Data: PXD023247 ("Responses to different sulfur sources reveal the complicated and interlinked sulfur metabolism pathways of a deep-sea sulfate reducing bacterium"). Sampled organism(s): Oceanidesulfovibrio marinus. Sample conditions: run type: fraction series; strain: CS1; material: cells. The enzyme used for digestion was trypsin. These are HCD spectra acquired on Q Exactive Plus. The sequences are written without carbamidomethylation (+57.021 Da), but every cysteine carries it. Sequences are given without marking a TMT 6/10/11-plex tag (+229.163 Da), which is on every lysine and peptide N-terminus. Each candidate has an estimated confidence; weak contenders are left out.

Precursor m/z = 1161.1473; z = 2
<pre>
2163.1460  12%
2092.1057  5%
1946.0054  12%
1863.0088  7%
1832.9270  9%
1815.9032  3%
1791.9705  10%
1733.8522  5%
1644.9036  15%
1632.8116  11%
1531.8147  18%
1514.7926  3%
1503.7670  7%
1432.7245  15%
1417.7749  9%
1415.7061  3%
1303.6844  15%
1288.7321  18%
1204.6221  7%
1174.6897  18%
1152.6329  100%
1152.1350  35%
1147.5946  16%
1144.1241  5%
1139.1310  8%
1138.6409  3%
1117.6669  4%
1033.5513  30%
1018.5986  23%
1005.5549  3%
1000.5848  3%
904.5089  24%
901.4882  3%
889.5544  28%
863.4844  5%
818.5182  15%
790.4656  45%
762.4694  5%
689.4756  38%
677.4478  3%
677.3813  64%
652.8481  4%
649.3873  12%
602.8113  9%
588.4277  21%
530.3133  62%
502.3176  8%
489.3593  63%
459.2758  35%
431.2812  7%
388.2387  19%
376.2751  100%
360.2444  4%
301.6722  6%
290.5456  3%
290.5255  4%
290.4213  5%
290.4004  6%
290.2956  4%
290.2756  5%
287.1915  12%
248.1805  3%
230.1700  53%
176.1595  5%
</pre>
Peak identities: 376.2751 is y1 +K, 489.3593 is y2 +L, 588.4277 is y3 +V, 689.4756 is y4 +T, 818.5182 is y5 +E, 889.5544 is y6 +A, 1018.5986 is y7 +E, 1117.6669 is y8 +V, 1174.6897 is y9 +G, 1288.7321 is y10 +N, 1417.7749 is y11 +E, 1531.8147 is y12 +N, 1644.9036 is y13 +L, 1791.9705 is y14 +F, 1863.0088 is y15 +A, 287.1915 is b1 +G, 388.2387 is b2 +T, 459.2758 is b3 +A, 530.3133 is b4 +A, 677.3813 is b5 +F, 790.4656 is b6 +L, 904.5089 is b7 +N, 1033.5513 is b8 +E, 1147.5946 is b9 +N, 1204.6221 is b10 +G, 1303.6844 is b11 +V, 1432.7245 is b12 +E, 1503.7670 is b13 +A, 1632.8116 is b14 +E, 1733.8522 is b15 +T, 1832.9270 is b16 +V, 1946.0054 is b17 +L, 1000.5848 is y7-H2O, 1514.7926 is y12-NH3, 1415.7061 is b12-NH3, 1815.9032 is b16-NH3, 360.2444 is a2, 431.2812 is a3, 502.3176 is a4, 649.3873 is a5, 762.4694 is a6, 1005.5549 is a8, 1152.1350 is p-H2O^2, 1152.6329 is p-NH3^2, 230.1700 is intact tag
Proposed sequence: GTAAFLNENGVEAETVLK [99%]
Modified residues: only the fixed ones; Chemical formula: C97[13C]8H171N23[15N]2O33; Share of listed intensity explained: 91%; Source protein: Carbamoyl phosphate synthase large chain (carB, A0ABX6NID7); Location: 995-1012; Taxon: Oceanidesulfovibrio marinus; Stretches of unproven order: none